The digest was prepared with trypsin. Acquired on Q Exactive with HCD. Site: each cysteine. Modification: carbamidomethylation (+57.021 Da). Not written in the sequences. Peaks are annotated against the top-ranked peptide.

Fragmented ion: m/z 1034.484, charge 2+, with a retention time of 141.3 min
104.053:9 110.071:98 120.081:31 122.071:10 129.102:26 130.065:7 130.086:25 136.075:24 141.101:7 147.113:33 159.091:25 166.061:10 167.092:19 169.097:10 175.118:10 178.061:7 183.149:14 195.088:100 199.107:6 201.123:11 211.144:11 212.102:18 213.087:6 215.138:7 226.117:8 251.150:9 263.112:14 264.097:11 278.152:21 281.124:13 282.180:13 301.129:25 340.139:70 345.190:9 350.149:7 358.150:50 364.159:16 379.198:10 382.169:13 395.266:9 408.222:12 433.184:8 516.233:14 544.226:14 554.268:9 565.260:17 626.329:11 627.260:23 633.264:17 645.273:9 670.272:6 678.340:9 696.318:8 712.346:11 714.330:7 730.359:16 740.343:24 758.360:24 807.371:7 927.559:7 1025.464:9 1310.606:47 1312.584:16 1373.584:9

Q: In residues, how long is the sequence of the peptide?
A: 18 amino acid residues.

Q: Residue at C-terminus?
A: It is lysine (K).

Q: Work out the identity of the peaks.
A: M immonium at 104.053; H immonium at 110.071; F immonium at 120.081; y1-H2O at 129.102; y1-NH3 at 130.086; Y immonium at 136.075; PA-CO internal at 141.101; y1 at 147.113; W immonium at 159.091; a2 at 167.092; PA internal at 169.097; LP-CO internal at 183.149; b2 at 195.088; LP internal at 211.144; TL internal at 215.138; PAG internal at 226.117; y2 at 278.152; LPA internal at 282.180; b3-H2O at 340.139; YW internal at 350.149; b3 at 358.150; y3 at 379.198; a4 at 516.233; b4 at 544.226; y5 at 565.260; b5-H2O at 627.260; PAGFME internal at 633.264; b5 at 645.273; y6 at 678.340; y13^2 at 712.346; a6 at 730.359; b6-H2O at 740.343; b6 at 758.360; precursor-H2O^2 at 1025.464; y12 at 1310.606

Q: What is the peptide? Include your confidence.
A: HGYWTLPAGFMELGETMK [0.99]

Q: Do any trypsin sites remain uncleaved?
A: Zero missed sites.

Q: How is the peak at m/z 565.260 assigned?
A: m/z 565.260 is assigned as y5, that is, the last 5 residues (GETMK), charge 1+.